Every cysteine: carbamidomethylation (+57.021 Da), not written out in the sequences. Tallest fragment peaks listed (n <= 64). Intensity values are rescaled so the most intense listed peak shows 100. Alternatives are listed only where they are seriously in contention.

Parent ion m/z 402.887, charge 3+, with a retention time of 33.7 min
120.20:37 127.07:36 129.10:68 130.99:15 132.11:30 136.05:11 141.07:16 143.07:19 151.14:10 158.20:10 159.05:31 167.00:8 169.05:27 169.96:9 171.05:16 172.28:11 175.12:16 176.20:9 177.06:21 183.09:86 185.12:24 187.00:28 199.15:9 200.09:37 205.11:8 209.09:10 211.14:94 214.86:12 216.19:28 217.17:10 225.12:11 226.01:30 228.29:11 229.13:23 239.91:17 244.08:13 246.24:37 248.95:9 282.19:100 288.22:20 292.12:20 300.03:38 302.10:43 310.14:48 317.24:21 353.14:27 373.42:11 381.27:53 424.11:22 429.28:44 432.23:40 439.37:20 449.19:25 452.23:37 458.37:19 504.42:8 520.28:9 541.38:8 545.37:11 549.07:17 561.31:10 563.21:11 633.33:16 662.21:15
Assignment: AGDHAPLIDAVK
Est. probability: 0.99
Modified residues: none
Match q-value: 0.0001
Protein: Siderophore-interacting protein (MSMEI_2452, I7FBN4)
Protein positions: 208-219
Species: Mycolicibacterium smegmatis
Precursor neutral mass: 1205.639 Da
Identified fragments: 246.24 y2+, 317.24 y3+, 432.23 y4+, 545.37 y5+, 129.10 b2+, 244.08 b3+, 381.27 b4+, 452.23 b5+

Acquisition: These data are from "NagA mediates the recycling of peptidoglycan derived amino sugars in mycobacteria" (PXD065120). Sample organism: Mycolicibacterium smegmatis. Sample conditions: material: whole cells; medium: Middlebrook 7H9; time: mid-exponential phase (OD600 0.8); genotype: nagA deletion mutant. Proteins were proteolysed with trypsin. Instrument = Orbitrap Fusion. Fragment masses are of low resolution, good to about 0.5 m/z.